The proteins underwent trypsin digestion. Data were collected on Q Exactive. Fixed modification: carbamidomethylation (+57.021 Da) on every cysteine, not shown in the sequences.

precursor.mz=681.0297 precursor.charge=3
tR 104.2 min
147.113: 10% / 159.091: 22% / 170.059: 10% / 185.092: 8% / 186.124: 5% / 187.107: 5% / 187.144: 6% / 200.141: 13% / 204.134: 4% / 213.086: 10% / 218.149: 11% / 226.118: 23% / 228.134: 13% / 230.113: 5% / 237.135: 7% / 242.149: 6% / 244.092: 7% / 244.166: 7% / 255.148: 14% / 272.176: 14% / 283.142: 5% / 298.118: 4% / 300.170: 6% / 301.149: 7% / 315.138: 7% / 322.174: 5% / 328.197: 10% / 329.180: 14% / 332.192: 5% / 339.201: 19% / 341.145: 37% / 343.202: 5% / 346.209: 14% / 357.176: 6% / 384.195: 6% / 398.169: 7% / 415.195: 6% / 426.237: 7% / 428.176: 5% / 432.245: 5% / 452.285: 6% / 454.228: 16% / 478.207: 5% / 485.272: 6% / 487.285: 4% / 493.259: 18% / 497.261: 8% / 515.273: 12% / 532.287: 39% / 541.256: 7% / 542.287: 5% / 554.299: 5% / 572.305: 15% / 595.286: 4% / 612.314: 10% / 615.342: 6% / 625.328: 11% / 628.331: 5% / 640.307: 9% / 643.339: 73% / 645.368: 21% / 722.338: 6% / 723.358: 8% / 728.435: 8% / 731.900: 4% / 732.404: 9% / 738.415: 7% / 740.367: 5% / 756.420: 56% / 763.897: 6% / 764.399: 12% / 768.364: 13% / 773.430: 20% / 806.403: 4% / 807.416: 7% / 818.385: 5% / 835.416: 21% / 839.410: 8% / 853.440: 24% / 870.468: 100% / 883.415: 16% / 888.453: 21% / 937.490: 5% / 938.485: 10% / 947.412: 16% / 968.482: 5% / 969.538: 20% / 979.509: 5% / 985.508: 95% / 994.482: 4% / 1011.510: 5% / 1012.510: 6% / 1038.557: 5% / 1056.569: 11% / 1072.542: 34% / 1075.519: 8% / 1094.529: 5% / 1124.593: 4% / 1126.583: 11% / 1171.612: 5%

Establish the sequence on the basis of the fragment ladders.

The precursor, m/z 681.0297 with charge state 3+, has neutral mass 2040.067 Da.

y series from the C-terminal end, starting value H2O + H+ (19.018):
y1 147.113: +128.095 = K
y2 218.149: +71.036 = A
y3 346.209: +128.060 = Q
y4 532.287: +186.078 = W
y5 645.368: +113.081 = L/I
y6 773.430: +128.062 = Q
y7 888.453: +115.023 = D
y8 985.508: +97.055 = P
y9 1072.542: +87.034 = S
y10 1171.612: +99.070 = V
From the final y ion to the full peptide (MH+): 869.46 = residues left unassigned

b series, N-terminal residue first, counted from a proton (1.007):
b2 186.124: +185.117 = possibly G + K (order not shown)
b3 301.149: +115.025 = D
b? 572.305: +271.156 = residues left unassigned
b? 643.339: +71.034 = A
b? 756.420: +113.081 = L/I
b? 870.468: +114.048 = N
b? 969.538: +99.070 = V
b? 1056.569: +87.031 = S

Together the steps give (185.117 Da)D(271.156 Da)ALNVSPDQLWQAK, with each open stretch written as its mass. Mass does not tell L from I, so L stands for either.

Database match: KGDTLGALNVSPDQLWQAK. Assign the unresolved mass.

- KG: calculated 185.116, observed 185.117
- TLG: calculated 271.153, observed 271.156
Total: 2040.064 Da calculated, 2040.067 Da from the precursor.

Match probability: 0.99
Peak labels:
y1	147.11
immonium W	159.09
internal SP	185.09
b2	186.12
internal VS	187.11
y2-H2O	200.14
internal PD	213.09
y2	218.15
internal LN	228.13
internal QL	242.15
internal DQ	244.09
internal LW-CO	272.18
b3-H2O	283.14
internal LW	300.17
b3	301.15
b7 2+	322.17
y3-H2O	328.20
y3-NH3	329.18
internal PDQ	341.15
y3	346.21
internal DQL	357.18
internal SPDQ	428.18
internal PDQL	454.23
b10 2+	485.27
y8 2+	493.26
y4	532.29
b6-H2O	554.30
b6	572.31
a7	615.34
b7-H2O	625.33
internal PDQLW	640.31
b7	643.34
y5	645.37
b8-H2O	738.42
b8	756.42
y14 2+	763.90
internal PDQLWQ	768.36
y6	773.43
b9-NH3	853.44
b9	870.47
y7	888.45
y8-NH3	968.48
b10	969.54
y8	985.51
b11-H2O	1038.56
b11	1056.57
y9	1072.54
y10	1171.61